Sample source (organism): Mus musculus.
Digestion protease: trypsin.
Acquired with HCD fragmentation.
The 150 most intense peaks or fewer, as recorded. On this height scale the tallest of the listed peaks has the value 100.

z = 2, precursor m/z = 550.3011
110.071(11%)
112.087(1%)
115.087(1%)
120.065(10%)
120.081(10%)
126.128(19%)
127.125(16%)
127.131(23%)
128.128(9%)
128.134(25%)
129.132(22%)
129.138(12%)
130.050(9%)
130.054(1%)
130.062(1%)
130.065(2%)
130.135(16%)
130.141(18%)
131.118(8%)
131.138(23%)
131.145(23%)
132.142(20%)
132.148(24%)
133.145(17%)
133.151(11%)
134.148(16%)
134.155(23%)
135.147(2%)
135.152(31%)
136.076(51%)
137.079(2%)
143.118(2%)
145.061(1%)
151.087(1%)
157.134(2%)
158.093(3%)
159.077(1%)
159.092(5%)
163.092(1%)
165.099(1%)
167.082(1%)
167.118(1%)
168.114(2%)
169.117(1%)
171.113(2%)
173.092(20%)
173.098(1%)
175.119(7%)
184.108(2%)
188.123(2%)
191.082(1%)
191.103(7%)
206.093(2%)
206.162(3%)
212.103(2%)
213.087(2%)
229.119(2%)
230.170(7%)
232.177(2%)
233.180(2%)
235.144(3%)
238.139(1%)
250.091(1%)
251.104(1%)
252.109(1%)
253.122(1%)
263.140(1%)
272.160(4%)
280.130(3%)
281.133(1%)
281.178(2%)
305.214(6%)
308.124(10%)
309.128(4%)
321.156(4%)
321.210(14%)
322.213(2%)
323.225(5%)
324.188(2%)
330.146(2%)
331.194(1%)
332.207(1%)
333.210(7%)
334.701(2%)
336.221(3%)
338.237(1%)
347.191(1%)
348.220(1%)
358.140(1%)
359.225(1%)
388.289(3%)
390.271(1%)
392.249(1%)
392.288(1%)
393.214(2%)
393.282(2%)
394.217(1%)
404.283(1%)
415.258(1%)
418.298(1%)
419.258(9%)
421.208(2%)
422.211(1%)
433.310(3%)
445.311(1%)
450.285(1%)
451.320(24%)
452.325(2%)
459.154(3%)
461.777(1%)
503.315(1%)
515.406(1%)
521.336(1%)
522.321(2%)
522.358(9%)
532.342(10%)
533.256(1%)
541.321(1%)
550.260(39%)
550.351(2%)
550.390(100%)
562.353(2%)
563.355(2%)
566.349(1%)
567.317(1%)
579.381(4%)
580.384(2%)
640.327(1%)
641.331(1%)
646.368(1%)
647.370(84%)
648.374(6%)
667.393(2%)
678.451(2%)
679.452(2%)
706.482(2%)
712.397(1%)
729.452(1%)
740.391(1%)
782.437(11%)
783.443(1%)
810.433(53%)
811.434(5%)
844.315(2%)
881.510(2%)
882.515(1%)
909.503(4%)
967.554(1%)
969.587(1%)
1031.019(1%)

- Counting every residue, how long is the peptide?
  The peptide has 7 residues.

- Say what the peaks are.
  y(1) +T at 120.065; y(2) +A at 191.103; b(1) +[TMTpro]-N at 419.258; b(2) +L at 532.342; b(3) +D at 647.370; b(4) +Y at 810.433; b(5) +V at 909.503; y(2)-H2O at 173.092; y(3)-H2O at 272.160; a(4) at 782.437; a(5) at 881.510; internal VA-CO at 143.118; internal VA at 171.113; internal LD at 229.119; internal YV-CO at 235.144; internal YV at 263.140; imm(Y) at 136.076; tag ion at 305.214; reporter at 126.128; reporter at 127.125; reporter at 127.131; reporter at 128.128; reporter at 128.134; reporter at 129.132; reporter at 129.138; reporter at 130.135; reporter at 130.141; reporter at 131.138; reporter at 131.145; reporter at 132.142; reporter at 132.148; reporter at 133.145; reporter at 133.151; reporter at 134.148; reporter at 134.155; reporter at 135.147; reporter at 135.152; imm(Y) isotope at 137.079; b(3) isotope at 648.374; a(4) isotope at 783.443; b(4) isotope at 811.434; a(5) isotope at 882.515

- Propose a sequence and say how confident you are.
  [TMTpro]-NLDYVAT (0.95)

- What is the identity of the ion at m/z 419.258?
  That peak, m/z 419.258, is b(1): the first residue (N), charge 1+.

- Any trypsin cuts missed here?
  No missed cleavages.